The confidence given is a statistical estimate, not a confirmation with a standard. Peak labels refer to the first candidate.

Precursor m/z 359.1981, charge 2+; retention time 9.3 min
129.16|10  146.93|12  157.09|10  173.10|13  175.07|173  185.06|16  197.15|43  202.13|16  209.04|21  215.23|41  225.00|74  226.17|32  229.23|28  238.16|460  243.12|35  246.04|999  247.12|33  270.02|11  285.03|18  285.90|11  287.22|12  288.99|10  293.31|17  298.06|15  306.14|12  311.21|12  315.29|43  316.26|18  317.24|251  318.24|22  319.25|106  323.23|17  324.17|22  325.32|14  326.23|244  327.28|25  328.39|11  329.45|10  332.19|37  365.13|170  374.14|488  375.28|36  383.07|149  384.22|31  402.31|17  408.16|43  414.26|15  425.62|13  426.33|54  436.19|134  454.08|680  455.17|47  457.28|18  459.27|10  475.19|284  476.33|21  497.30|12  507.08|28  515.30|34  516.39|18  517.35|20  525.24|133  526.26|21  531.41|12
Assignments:
| m/z | ion |
|---|---|
| 246.04 | y2 |
| 454.08 | b5-H2O |
| 374.14 | y4 |
| 238.16 | y5^2 |
| 475.19 | y5 |
| 317.24 | y3 |
| 326.23 | b3-H2O |
| 175.07 | y1 |
| 383.07 | b4-H2O |
| 525.24 | b6-H2O |
| 225.00 | b2-H2O |
| 455.17 | b5-H2O+i |
| 375.28 | y4+i |
| 243.12 | b2 |
| 384.22 | b4-H2O+i |
| 476.33 | y5+i |
| 526.26 | b6-H2O+i |
Proposed sequence: ELTGAAR - very high, 99%
PTMs: none
Share of listed intensity explained: 76%
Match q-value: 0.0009

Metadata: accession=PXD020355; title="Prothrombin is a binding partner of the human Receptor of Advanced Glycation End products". The analysed material came from Homo sapiens. Conditions of this sample: material: plasma; extract: pull-down eluate, SDS-PAGE gel band, trypsin and chymotrypsin in-gel digest; fraction: gel spot 27. The protein sample was treated with trypsin for digestion. Setup: LTQ Orbitrap, CID. The fragment scans are low resolution (about ±0.5 m/z).